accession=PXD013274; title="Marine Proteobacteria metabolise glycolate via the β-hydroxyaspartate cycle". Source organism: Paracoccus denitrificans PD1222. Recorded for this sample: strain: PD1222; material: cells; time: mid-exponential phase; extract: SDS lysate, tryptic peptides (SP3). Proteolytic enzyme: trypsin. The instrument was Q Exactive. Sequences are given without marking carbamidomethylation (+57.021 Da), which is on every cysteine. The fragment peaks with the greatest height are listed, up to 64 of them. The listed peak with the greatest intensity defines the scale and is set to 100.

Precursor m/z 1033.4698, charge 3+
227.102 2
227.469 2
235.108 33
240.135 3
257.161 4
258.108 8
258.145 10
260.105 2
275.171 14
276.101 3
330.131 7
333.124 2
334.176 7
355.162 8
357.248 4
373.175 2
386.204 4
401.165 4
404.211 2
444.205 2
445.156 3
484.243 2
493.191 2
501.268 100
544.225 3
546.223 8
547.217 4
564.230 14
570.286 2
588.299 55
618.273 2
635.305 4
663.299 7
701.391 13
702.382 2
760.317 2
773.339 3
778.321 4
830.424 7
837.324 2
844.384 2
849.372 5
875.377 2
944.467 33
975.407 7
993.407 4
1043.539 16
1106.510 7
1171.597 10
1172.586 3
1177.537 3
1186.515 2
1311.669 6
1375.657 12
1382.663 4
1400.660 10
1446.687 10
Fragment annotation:
227.102 → int. PE
235.108 → b_2
257.161 → y_2-H2O
258.108 → int. QE
258.145 → y_2-NH3
260.105 → int. MQ
275.171 → y_2
276.101 → int. M[+15.9949]Q
330.131 → int. VDD
333.124 → int. GM[+15.9949]Q
334.176 → b_3
355.162 → int. PEQ
373.175 → int. VDAS
386.204 → y_3-H2O
401.165 → int. DVDA
404.211 → y_3
444.205 → int. NELS
445.156 → int. DDVD
484.243 → y_4-NH3
493.191 → int. YVDD
501.268 → y_4
546.223 → b_5-H2O
564.230 → b_5
570.286 → y_5-H2O
588.299 → y_5
635.305 → a_6
663.299 → b_6
701.391 → y_6
760.317 → b_7-H2O
778.321 → b_7
830.424 → y_7
849.372 → b_8
944.467 → y_8
975.407 → b_10-H2O
993.407 → b_10
1043.539 → y_9
1106.510 → b_11
1171.597 → y_10
1177.537 → b_12
1375.657 → y_12
1446.687 → y_13
Possible identities:
1. AYVDDVDASGIASMQEAGM[+15.9949]QVNELSPEQK (0.99)
Modified residues: oxidation on M19 | Chemical formula: C128H204N34O51S2 | Calculated mass: 3097.3856 Da | Matched intensity: 89% | Bonds covered: 20 of 28 | Protein's organism: Paracoccus denitrificans | Observed mass: 3097.388 Da